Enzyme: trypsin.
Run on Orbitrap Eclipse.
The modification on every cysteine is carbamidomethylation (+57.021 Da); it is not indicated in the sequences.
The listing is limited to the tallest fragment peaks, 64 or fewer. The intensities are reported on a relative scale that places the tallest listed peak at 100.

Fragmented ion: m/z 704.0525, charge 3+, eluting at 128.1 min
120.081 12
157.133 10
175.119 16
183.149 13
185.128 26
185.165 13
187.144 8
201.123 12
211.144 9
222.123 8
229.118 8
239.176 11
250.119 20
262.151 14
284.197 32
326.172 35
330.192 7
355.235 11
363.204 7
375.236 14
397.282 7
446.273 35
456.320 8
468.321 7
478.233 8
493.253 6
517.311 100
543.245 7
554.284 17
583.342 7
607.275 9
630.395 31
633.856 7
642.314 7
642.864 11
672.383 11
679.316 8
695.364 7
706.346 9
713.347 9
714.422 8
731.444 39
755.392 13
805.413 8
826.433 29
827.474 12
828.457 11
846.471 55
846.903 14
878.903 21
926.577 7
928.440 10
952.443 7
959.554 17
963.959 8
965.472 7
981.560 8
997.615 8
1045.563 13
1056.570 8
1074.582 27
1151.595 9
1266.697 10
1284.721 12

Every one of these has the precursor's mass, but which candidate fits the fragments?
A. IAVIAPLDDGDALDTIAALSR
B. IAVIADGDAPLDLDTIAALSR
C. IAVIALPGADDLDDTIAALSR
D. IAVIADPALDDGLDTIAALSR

Answer: B
b and y ions that find a matching peak: 14 for A, 20 for B, 13 for C and 15 for D.

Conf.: 99%
Assignments:
a2	157.13
y1	175.12
internal-PL-CO	183.15
b2	185.13
internal-LS	201.12
internal-PL	211.14
internal-LD	229.12
y2	262.15
b3	284.20
internal-PLD	326.17
internal-AVIA	355.24
y3	375.24
b4	397.28
y4	446.27
b5	468.32
y5	517.31
internal-PLDLD	554.28
b6	583.34
y6	630.40
y12-H2O^2	633.86
y12^2	642.86
y7-NH3	714.42
y7	731.44
b8	755.39
b9	826.43
y8-H2O	828.46
y8	846.47
y9	959.55
y10-H2O	1056.57
y10	1074.58
b12	1151.60
y12-H2O	1266.70
y12	1284.72